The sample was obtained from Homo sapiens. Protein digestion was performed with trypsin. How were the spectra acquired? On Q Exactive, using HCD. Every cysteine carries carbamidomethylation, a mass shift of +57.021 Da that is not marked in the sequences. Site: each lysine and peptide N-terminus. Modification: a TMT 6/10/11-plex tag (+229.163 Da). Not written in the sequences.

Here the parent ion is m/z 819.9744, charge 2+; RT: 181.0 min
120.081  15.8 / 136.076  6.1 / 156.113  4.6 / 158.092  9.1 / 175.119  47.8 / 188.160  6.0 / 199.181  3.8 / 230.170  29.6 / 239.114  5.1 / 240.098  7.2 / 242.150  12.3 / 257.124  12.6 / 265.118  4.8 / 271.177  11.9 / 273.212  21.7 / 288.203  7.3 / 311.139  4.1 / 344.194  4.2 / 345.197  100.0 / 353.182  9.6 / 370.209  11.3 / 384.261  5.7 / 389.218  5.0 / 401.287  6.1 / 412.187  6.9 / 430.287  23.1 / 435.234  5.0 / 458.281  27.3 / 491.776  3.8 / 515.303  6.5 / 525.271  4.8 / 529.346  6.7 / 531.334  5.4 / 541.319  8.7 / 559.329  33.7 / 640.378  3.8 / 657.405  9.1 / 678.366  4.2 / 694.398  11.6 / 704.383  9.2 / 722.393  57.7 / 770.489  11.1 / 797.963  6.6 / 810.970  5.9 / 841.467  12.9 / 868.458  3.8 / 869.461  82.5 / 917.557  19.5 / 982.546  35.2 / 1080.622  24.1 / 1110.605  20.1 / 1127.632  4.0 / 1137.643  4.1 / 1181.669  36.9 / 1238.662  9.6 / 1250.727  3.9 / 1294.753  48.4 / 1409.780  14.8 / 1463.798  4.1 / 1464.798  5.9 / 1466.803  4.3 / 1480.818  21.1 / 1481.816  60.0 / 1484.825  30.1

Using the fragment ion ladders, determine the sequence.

The neutral mass calculated from the precursor m/z 819.9744 and charge 2+ is 1637.934 Da.

y series, reading in from the C-terminus, initial value water plus a proton (19.018):
y1 175.119: +156.101 = R
y2 288.203: +113.084 = L/I
y3 401.287: +113.084 = L/I
y4 529.346: +128.059 = Q
y5 657.405: +128.059 = Q
y6 770.489: +113.084 = L/I
y7 917.557: +147.068 = F
y8 1080.622: +163.065 = Y
y9 1181.669: +101.047 = T
y10 1294.753: +113.084 = L/I
Whole peptide (MH+) minus the last y ion: 344.19 = D with the terminal +229.16

b ladder, read from the N-terminal end, beginning with a proton (1.007):
b1 345.197: +344.190 = D with the terminal +229.16
b2 458.281: +113.084 = L/I
b3 559.329: +101.048 = T
b4 722.393: +163.064 = Y
b5 869.461: +147.068 = F
b6 982.546: +113.085 = L/I
b7 1110.605: +128.059 = Q
b8 1238.662: +128.057 = Q
Last b -> MH+ - H2O (whole peptide): 382.27 = a gap, left open

The assignment is DITYFIQQLLR, and calculation gives its mass as 1637.934 Da. These steps cannot tell L from I.

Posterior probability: 99%
Fragment matches: b1 = 345.20; b5 = 869.46; b4 = 722.39; y10 = 1294.75; y1 = 175.12; y9 = 1181.67; b6 = 982.55; b3 = 559.33; intact tag = 230.17; b2 = 458.28; y8 = 1080.62; a2 = 430.29; b7 = 1110.61; y7 = 917.56; immonium F = 120.08; a5 = 841.47; QQ internal = 257.12; IQ internal = 242.15; y2-NH3 = 271.18; a4 = 694.40; IQQ internal = 370.21; y6 = 770.49; b8 = 1238.66; b4-H2O = 704.38; y5 = 657.41; y1-NH3 = 158.09; b3-H2O = 541.32; y2 = 288.20; TYF internal = 412.19; y4 = 529.35; immonium Y = 136.08; y3 = 401.29; prec-H2O(2+) = 810.97; y3-NH3 = 384.26; a3 = 531.33; FIQ internal = 389.22; TY internal = 265.12; ITYF internal = 525.27; YF internal = 311.14; y5-NH3 = 640.38